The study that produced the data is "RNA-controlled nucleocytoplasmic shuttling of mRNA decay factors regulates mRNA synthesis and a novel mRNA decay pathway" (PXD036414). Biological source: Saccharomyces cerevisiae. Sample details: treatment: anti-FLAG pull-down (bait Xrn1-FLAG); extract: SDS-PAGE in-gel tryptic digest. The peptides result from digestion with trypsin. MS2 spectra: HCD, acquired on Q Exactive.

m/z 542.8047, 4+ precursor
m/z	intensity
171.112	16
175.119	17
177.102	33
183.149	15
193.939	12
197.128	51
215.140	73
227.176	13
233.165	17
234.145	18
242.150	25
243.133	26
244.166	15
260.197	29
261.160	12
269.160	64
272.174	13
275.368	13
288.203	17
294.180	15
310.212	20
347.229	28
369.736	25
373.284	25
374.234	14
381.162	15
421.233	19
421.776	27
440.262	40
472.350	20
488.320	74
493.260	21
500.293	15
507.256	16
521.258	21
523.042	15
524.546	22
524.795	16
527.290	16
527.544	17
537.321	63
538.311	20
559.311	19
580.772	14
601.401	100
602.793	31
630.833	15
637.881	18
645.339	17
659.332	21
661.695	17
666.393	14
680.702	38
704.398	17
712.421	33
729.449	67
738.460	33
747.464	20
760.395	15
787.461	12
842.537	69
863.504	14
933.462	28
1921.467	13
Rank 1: K(cam)SLEHQNFYLLHLSLLR, 0.35; or KSLEH(cam)QNFYLLHLSLLR, 0.20; or (cam)-KSLEHQNFYLLHLSLLR, 0.10; or KSLE(cam)HQNFYLLHLSLLR, 0.05
The fragments leave the site open.
Measured neutral mass: 2167.190 Da
Fragment ions for the leading candidate: 601.401 (y5); 488.320 (y4); 738.460 (y6); 602.793 (b9(2+)); 369.736 (y6(2+)); 659.332 (b10(2+)); 521.258 (b8(2+)); 538.311 (precursor-H2O(4+)); 637.881 (y10(2+)); 661.695 (y16(3+)); 288.203 (y2); 175.119 (y1)